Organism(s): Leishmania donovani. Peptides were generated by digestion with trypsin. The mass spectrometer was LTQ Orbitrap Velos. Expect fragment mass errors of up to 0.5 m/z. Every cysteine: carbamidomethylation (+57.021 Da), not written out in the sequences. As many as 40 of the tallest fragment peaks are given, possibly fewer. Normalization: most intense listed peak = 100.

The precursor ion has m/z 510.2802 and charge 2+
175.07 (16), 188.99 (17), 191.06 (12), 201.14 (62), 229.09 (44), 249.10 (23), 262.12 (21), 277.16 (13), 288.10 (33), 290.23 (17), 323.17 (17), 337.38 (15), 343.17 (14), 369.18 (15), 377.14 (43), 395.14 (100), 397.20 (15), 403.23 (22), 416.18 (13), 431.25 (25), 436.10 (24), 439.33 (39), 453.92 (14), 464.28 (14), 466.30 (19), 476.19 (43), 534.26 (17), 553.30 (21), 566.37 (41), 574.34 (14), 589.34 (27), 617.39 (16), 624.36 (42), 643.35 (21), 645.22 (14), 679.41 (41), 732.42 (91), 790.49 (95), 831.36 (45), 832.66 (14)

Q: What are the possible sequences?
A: GMVE(+14.02)IVTEK, probable, 90%

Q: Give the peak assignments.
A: y3 = 377.14, y4 = 476.19, y5 = 589.34, y6 = 732.42, y7 = 831.36, y7(2+) = 416.18, b2 = 188.99, b3 = 288.10, b4 = 431.25, b6 = 643.35

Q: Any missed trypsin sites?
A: Missed cleavages: none.

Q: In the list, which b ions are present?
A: b2, b3, b4 and b6.

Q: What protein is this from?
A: 60S acidic ribosomal protein P0 (CGC20_32680, A0A3Q8IDC2), residues 157 to 165; the same sequence is also encoded elsewhere (other genes: 3).

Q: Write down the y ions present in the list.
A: y3, y4, y5, y6 and y7.